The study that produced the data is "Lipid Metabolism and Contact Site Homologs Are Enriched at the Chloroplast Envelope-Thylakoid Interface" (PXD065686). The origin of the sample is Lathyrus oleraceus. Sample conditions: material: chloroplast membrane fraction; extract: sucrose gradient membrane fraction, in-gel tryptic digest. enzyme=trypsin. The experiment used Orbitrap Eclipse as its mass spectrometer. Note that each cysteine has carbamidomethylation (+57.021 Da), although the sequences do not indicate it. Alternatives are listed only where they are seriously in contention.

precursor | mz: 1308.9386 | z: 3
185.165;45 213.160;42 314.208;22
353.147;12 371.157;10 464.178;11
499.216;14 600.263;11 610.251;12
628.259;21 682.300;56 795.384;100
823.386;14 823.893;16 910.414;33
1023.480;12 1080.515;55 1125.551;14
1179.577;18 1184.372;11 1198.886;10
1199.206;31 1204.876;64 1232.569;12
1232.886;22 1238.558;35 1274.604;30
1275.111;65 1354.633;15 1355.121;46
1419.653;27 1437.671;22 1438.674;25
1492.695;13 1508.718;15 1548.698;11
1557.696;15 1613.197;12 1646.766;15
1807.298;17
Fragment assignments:
- 682.300: y5
- 795.384: y6 +L
- 910.414: y7 +D
- 1023.480: y8 +I
- 1080.515: y9 +G
- 1179.577: y10 +V
- 1437.671: y12 +EE
- 1508.718: y13 +A
- 823.386: y14++ +H
- 1274.604: y22++
- 1354.633: y23++ +C
- 1492.695: y25++ +FE
- 213.160: b2 +LV
- 314.208: b3 +T
- 1419.653: y12-H2O
- 1548.698: y26-NH3++
- 185.165: a2
- 371.157: TPDG internal
- 499.216: PDGTQ internal
- 628.259: PDGTQE internal
- 823.893: y14++ M+1
- 1275.111: y22++ M+1
- 1438.674: y12 M+1
Proposed sequence: LVTPDGTQEFECPSDVYILDHAEEVGIDLPYSCR
Probability correct: 90%
Modified residues: only the fixed ones
Molecular formula: C171H258N42O60S2
Theoretical neutral mass: 3923.7870 Da
Intensity explained: 66%
Bonds covered: 14 of 33
Neutral mass: 3923.794 Da
Residues whose order the peaks leave open: L1-V2, P4-E9, F10-E11, P13-D20, P30-R34